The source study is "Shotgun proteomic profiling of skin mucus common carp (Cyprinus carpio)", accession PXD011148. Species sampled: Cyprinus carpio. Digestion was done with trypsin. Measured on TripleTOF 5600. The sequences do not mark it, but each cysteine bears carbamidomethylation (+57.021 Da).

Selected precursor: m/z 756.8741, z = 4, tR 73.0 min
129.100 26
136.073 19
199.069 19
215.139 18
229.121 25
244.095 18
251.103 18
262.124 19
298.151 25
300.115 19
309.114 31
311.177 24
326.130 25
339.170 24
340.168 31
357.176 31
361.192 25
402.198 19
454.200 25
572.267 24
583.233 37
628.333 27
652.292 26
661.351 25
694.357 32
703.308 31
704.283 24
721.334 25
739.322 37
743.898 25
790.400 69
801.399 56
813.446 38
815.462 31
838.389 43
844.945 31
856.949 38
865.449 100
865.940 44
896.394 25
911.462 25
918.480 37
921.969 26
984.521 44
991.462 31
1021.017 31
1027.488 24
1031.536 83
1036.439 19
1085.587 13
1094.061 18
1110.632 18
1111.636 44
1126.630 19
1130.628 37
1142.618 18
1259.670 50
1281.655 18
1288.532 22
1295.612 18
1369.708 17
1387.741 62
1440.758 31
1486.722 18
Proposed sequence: ASKDYSSVESQLQDVQEVLQEETRQK, 0.99
Calculated mass: 3023.4684 Da
Precursor error: -0.3 ppm
Backbone bonds with an ion: 15 of 25
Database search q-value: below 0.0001
Measured neutral mass: 3023.467 Da
Order not fixed by the main ion series: A1-D4, Y5-S6, E9-Q11, E22-K26
Fragment ions: 136.073: Imm-Y, 244.095: internal-QD, 251.103: internal-YS, 357.176: internal-LQD, 402.198: b4, 652.292: b6, 661.351: y5, 694.357: y11++, 739.322: b7, 743.898: y12++, 790.400: y6, 801.399: y13++, 838.389: b8, 865.449: y14++, 918.480: y7, 921.969: y15++, 1021.017: y17-NH3++, 1031.536: y8, 1036.439: b10-H2O, 1094.061: y18++, 1130.628: y9, 1259.670: y10, 1295.612: b12, 1369.708: y11-H2O, 1387.741: y11